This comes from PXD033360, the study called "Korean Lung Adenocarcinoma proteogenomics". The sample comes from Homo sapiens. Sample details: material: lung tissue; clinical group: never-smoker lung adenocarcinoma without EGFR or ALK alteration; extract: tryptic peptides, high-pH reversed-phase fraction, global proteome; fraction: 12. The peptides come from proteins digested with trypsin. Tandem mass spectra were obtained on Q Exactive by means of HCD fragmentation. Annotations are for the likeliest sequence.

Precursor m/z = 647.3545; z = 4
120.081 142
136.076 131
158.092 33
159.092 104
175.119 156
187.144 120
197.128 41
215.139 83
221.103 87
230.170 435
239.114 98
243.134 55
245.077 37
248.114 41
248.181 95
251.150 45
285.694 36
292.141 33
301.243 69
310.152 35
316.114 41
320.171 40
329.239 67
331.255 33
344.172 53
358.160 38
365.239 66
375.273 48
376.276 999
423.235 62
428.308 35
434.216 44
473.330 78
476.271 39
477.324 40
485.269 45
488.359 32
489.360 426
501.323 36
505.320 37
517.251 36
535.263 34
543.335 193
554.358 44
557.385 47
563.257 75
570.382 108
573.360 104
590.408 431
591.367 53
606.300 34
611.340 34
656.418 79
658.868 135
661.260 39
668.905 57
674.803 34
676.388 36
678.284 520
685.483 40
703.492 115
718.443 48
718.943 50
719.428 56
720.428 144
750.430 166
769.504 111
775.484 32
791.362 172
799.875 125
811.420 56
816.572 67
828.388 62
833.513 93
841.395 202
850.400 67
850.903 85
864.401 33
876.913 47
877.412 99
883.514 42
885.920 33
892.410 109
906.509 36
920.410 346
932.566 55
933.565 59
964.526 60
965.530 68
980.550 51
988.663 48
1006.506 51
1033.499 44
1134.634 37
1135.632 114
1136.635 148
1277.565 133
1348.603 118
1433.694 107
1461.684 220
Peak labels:
376.276 → y_1
489.360 → y_2
590.408 → y_3
703.492 → y_4
816.572 → y_5
988.663 → y_7
320.171 → b_2
434.216 → b_3
563.257 → b_4
678.284 → b_5
791.362 → b_6
920.410 → b_7
1033.499 → b_8
517.251 → b_8^2+
1277.565 → b_10
1348.603 → b_11
674.803 → b_11^2+
1461.684 → b_12
799.875 → b_13^2+
850.400 → b_14^2+
885.920 → b_15^2+
685.483 → y_4-H2O
554.358 → y_8-H2O^2+
661.260 → b_5-NH3
841.395 → b_14-H2O^2+
876.913 → b_15-H2O^2+
877.412 → b_15-NH3^2+
535.263 → a_4
892.410 → a_7
1433.694 → a_12
187.144 → internal-LT-CO
197.128 → internal-LT-H2O
215.139 → internal-LT
221.103 → internal-HT-H2O
239.114 → internal-HT
243.134 → internal-LE
245.077 → internal-ED
251.150 → internal-IH
292.141 → internal-HTA-H2O
310.152 → internal-HTA
316.114 → internal-EDA
358.160 → internal-EDL
423.235 → internal-AIHT
136.076 → immonium Y
230.170 → cleaved tag
850.903 → b_14^2+ 13C
Peptide matches: {"RYNEDLELEDAIHTAILTLK[TMT6plex]": "99%"}
Molecular formula: C112[13C]4H189N28[15N]O37
Calculated mass: 2585.3904 Da
Bonds covered: 17 of 19
Protein: Proteasome subunit alpha type-2 (PSMA2, P25787)
Protein positions: 177-196
Taxon: Homo sapiens
Neutral mass: 2585.389 Da
Residues the ladder does not order: R1-Y2, E9-D10